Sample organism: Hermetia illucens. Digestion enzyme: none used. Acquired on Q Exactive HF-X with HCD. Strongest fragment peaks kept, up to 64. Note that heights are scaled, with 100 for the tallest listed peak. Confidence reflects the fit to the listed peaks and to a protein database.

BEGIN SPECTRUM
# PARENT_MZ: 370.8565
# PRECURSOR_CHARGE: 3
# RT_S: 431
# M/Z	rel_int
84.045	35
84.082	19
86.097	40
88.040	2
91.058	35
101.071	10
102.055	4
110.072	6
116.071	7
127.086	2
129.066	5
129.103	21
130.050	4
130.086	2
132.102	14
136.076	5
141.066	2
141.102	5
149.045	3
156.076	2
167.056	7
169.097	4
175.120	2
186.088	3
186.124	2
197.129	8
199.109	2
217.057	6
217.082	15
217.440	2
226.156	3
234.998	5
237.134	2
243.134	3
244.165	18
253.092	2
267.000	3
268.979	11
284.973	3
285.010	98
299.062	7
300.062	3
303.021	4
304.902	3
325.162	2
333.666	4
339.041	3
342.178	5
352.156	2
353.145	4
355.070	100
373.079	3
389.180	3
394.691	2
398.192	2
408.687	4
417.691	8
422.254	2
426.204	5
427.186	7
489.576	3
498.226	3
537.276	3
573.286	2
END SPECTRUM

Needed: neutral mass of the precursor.
From (m/z − 1.00728) × 3 we get 1109.548 Da.

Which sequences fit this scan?
GKVHDEQGQL
Probability correct: 0.99

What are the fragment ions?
{"84.045": "imm E-H2O", "84.082": "imm K-NH3", "86.097": "imm L/I", "88.040": "imm D", "101.071": "imm Q", "102.055": "imm E", "110.072": "imm H", "132.102": "y1", "169.097": "b2-NH3", "186.124": "b2", "243.134": "y2-NH3", "333.666": "b6(2+)", "389.180": "b7-NH3(2+)", "417.691": "b8-NH3(2+)", "422.254": "b4", "426.204": "b8(2+)", "537.276": "b5"}